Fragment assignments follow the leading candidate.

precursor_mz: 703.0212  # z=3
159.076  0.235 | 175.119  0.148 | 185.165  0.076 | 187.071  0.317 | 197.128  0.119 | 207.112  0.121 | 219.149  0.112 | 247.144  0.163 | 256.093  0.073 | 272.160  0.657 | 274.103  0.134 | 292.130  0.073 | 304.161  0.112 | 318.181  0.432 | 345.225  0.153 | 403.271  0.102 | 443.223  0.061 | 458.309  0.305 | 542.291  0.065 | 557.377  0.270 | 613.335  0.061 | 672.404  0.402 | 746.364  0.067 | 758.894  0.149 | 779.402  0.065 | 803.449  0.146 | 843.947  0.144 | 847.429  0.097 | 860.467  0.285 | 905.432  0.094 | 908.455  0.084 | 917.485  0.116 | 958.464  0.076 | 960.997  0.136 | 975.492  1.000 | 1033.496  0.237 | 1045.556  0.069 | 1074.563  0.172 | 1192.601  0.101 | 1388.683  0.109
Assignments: y1+ at 175.119; y3+ at 345.225; y4+ at 458.309; y5+ at 557.377; y6+ at 672.404; y7+ at 803.449; y8+ at 860.467; y9+ at 975.492; y10+ at 1074.563; y13+ at 1388.683; y14++ at 758.894; y16++ at 843.947; y17++ at 917.485; y18++ at 960.997; b2+ at 187.071; b3+ at 274.103; b9+ at 905.432; b10+ at 1033.496; y9-NH3+ at 958.464; b3-H2O+ at 256.093; a2+ at 159.076; internal SFG at 292.130; internal FGI at 318.181; internal KGEQ at 443.223
Sequences that fit: {"GESFGIKGEQVDGMDVLAVR": "99%"}
PTMs: none; Calculated monoisotopic mass: 2106.0416 Da; Explained intensity: 72%; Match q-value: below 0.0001; Measured neutral mass: 2106.042 Da

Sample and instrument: The sample comes from Paracoccus denitrificans SD1. Experimental condition: material: cells. Proteolysis was carried out with trypsin. Instrument = Orbitrap Exploris 480; fragmentation = HCD.